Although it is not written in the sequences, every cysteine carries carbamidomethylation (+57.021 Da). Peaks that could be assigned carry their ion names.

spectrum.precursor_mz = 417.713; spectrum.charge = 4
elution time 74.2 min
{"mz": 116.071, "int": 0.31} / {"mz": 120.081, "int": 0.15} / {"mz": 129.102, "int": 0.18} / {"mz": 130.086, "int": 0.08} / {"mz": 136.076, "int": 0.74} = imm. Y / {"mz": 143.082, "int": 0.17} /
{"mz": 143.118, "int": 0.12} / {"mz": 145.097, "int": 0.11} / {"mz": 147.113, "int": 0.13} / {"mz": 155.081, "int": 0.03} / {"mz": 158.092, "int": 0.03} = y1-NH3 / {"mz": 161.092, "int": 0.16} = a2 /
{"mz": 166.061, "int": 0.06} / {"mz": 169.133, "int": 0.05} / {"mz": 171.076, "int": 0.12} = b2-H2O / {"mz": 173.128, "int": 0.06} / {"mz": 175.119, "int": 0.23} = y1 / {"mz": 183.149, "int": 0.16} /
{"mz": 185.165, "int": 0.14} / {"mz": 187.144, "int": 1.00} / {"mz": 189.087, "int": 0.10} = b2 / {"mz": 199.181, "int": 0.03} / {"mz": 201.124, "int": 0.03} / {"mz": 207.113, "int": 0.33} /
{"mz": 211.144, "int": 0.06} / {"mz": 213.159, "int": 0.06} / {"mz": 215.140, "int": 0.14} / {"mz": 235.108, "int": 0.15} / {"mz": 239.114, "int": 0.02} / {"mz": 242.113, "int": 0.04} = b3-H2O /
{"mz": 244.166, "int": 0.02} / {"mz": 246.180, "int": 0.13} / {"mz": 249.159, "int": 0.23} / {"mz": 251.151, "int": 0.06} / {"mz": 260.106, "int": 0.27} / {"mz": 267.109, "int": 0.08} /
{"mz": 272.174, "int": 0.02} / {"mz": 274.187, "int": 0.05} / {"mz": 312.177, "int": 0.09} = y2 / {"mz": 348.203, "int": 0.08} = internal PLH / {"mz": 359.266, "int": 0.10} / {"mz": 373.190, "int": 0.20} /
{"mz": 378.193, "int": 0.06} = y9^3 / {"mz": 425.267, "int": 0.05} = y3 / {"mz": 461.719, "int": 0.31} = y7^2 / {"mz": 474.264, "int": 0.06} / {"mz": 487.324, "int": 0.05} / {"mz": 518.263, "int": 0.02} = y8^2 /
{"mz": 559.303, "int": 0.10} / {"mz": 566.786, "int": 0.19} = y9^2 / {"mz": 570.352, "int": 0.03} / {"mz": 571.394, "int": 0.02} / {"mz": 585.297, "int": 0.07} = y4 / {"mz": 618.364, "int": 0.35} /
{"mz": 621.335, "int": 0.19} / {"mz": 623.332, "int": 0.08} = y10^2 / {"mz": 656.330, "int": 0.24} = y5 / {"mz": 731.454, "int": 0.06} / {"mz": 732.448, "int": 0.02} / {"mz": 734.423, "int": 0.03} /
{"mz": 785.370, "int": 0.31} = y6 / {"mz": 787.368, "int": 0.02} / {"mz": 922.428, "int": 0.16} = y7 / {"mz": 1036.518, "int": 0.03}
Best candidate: STAYLPLHEACIHR
Estimated confidence: 99%
PTMs: only the fixed ones
Chemical formula: C73H114N22O21S
Bonds covered: 11 of 13
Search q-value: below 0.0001
Neutral mass: 1666.823 Da
Residues the ladder does not order: S1-T2, A3-Y4

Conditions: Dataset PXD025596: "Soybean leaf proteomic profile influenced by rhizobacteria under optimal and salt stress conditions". This one is from Glycine max. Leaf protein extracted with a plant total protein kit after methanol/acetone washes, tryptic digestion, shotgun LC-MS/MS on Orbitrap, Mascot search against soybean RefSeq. The sample: material: leaf; setting: growth chamber, vermiculite; time: 28 days after planting. Protein digestion was performed with trypsin. Instrument used: Q Exactive HF.